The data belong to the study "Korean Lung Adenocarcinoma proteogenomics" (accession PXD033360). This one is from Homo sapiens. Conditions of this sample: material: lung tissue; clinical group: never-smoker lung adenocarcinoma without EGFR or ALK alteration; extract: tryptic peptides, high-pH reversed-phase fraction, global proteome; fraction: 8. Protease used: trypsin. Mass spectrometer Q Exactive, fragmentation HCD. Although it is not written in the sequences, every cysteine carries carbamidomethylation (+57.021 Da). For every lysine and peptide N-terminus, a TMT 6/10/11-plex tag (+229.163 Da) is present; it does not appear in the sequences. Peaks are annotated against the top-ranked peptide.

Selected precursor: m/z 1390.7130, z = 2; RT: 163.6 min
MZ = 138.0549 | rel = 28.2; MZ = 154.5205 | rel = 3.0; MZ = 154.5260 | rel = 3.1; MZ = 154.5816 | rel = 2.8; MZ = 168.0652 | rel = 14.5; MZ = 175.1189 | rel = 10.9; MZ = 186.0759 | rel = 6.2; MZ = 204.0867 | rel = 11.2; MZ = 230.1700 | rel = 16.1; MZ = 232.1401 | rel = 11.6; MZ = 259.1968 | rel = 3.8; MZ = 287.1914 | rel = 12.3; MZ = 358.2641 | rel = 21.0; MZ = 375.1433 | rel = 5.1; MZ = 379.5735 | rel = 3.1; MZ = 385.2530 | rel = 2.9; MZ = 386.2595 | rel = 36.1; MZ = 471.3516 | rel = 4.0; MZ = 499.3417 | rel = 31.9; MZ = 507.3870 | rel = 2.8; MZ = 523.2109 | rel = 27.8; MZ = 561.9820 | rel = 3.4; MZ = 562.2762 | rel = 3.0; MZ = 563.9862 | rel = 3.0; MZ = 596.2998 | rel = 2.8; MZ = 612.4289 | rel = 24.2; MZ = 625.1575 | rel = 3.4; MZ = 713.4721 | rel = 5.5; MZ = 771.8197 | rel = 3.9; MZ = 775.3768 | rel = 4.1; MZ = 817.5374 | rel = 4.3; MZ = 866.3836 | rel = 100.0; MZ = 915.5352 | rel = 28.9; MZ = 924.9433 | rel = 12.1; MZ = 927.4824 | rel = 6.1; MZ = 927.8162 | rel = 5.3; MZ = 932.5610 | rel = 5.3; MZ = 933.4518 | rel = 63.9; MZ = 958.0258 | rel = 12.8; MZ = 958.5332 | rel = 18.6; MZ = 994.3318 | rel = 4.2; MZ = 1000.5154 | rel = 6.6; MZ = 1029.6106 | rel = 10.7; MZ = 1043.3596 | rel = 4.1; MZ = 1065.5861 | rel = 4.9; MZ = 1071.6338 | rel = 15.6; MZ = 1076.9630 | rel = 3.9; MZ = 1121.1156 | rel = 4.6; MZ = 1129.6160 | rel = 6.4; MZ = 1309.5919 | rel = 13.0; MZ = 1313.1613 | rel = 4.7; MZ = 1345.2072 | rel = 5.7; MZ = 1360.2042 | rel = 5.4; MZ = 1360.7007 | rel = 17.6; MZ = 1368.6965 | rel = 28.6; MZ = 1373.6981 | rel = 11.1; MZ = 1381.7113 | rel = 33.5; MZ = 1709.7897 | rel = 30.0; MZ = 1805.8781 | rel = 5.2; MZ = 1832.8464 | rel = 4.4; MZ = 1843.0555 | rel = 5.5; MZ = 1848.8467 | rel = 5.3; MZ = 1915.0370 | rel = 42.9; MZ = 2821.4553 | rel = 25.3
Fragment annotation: 175.1189 is y1, 230.1700 is cleaved tag, 232.1401 is y2, 259.1968 is a1, 287.1914 is b1, 358.2641 is a2, 375.1433 is y3-NH3, 386.2595 is b2, 471.3516 is a3, 499.3417 is b3, 523.2109 is y4, 612.4289 is b4, 713.4721 is b5, 866.3836 is y7, 915.5352 is b7, 924.9433 is y17-NH3++, 933.4518 is y17++, 958.0258 is b17++, 958.5332 is b17++ M+1, 1071.6338 is b8, 1129.6160 is b20++, 1309.5919 is y12, 1381.7113 is precursor-H2O++, 1709.7897 is y16, 1915.0370 is b17
Likeliest peptide: GVILTSDRPGVFSAGLDLTEMCGR (confidence 99%)
Molecular formula: C116[13C]4H199N32[15N]O38S2; Calculated mass: 2779.4200 Da; Source protein: Enoyl-CoA delta isomerase 1, mitochondrial (ECI1, P42126); Species: Homo sapiens; Observed mass: 2779.411 Da; Residues the ladder does not order: S6-D7, P9-F12, S13-D17, L18-E20, M21-C22